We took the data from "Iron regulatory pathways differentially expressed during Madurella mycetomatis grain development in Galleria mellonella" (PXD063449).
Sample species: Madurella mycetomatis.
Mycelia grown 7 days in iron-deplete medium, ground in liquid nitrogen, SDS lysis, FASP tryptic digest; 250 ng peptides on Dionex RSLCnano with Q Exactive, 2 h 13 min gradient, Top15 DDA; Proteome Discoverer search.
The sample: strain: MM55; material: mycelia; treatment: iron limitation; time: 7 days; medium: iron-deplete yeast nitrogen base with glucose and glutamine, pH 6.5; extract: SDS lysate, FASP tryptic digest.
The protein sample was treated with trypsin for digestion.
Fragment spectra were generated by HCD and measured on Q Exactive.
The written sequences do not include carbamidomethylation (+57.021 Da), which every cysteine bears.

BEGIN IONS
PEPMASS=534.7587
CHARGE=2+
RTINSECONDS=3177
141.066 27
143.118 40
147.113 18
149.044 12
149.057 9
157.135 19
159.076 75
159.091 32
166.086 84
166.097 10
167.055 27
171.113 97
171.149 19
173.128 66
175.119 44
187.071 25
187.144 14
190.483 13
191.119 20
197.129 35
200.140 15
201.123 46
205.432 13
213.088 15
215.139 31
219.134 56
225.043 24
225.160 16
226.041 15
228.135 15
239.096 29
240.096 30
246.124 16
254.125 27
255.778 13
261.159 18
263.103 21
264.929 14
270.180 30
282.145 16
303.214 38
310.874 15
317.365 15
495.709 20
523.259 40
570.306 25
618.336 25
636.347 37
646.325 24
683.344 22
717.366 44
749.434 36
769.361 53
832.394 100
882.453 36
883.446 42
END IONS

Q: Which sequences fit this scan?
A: {"DAINRFDAF": 0.99}

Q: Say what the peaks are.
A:
| m/z | ion |
|---|---|
| 832.39 | b7 |
| 166.09 | y1 |
| 159.08 | a2 |
| 769.36 | y6 |
| 717.37 | b6 |
| 882.45 | y7 |
| 570.31 | b5 |
| 187.07 | b2 |
| 282.15 | b3-H2O |

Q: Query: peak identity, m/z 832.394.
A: m/z 832.394: b7, the first 7 residues (DAINRFD), charge 1+.